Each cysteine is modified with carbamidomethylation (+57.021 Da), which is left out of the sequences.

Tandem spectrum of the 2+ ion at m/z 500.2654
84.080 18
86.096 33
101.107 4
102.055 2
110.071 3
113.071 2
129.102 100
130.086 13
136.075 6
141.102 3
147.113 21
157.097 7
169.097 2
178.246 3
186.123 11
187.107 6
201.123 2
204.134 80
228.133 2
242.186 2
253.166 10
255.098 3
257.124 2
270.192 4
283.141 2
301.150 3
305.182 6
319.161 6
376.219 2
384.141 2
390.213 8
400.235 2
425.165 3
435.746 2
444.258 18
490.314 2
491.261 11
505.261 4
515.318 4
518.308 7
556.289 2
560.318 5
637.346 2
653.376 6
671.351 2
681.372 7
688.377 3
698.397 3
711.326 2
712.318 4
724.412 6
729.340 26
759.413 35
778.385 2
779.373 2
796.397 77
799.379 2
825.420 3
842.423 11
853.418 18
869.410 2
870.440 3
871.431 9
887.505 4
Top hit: IRFTYDGK
Confidence: 0.99
Elemental formula: C46H70N12O13 | Error: -2.3 ppm | Intensity explained: 69% | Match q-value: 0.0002 | Precursor neutral mass: 998.516 Da | Residues the ladder does not order: I1-R2, F3-T4
Fragment matches: 147.113: y1; 204.134: y2; 319.161: y3; 270.192: b2; 518.308: b4; 681.372: b5; 796.397: b6; 853.418: b7; 129.102: y1-H2O; 130.086: y1-NH3; 186.123: y2-H2O; 187.107: y2-NH3; 301.150: y3-H2O; 869.410: y7-NH3; 253.166: b2-NH3; 400.235: b3-NH3; 778.385: b6-H2O; 779.373: b6-NH3; 490.314: a4; 653.376: a5; 825.420: a7; 491.261: prec-H2O++; 84.080: K-NH3 immonium; 86.096: L/I immonium; 101.107: K immonium; 136.075: Y immonium

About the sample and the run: The specimen is from Prevotella intermedia ATCC 25611 = DSM 20706. The sample: strain: ATCC 25611. The protease here was trypsin. Run on Orbitrap Fusion Lumos.